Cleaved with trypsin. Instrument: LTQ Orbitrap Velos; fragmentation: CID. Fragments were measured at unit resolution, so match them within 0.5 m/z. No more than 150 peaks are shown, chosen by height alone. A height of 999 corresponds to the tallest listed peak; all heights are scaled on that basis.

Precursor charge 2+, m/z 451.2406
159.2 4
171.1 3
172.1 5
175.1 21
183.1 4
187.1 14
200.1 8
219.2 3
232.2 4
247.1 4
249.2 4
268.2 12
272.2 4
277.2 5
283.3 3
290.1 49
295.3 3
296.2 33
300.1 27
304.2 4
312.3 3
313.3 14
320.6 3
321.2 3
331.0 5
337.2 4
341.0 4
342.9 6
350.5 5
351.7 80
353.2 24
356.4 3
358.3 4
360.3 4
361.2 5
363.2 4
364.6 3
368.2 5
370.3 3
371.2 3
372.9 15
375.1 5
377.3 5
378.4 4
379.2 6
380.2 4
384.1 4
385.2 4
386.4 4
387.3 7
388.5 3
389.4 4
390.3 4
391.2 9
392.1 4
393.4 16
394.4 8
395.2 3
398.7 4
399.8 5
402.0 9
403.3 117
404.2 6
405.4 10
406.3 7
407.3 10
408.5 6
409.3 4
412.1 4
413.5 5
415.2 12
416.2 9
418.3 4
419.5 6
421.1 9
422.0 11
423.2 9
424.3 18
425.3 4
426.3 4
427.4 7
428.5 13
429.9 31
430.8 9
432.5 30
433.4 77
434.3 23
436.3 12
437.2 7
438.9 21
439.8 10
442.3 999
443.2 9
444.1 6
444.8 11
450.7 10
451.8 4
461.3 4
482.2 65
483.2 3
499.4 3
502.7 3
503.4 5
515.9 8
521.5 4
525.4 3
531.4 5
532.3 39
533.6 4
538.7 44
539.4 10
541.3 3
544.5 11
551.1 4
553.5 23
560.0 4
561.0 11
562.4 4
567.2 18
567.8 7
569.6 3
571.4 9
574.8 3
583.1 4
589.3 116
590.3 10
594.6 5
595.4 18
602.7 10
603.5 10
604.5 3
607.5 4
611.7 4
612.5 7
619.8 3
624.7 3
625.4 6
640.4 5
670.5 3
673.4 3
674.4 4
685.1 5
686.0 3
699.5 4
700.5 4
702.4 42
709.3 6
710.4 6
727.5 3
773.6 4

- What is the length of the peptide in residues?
  It contains 8 residues.

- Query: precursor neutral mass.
  900.467 Da [(m/z − 1.00728) × 2].

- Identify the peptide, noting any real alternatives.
  QALGEIDR
Confidence: confident, 98%

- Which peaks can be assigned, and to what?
  175.1 [y1] | 290.1 [y2] | 403.3 [y3] | 532.3 [y4] | 589.3 [y5] | 702.4 [y6] | 351.7 [y6++] | 296.2 [b3-NH3] | 353.2 [b4-NH3] | 482.2 [b5-NH3] | 442.3 [parent-H2O++] | 404.2 [y3 isotope] | 483.2 [b5-NH3 isotope] | 590.3 [y5 isotope]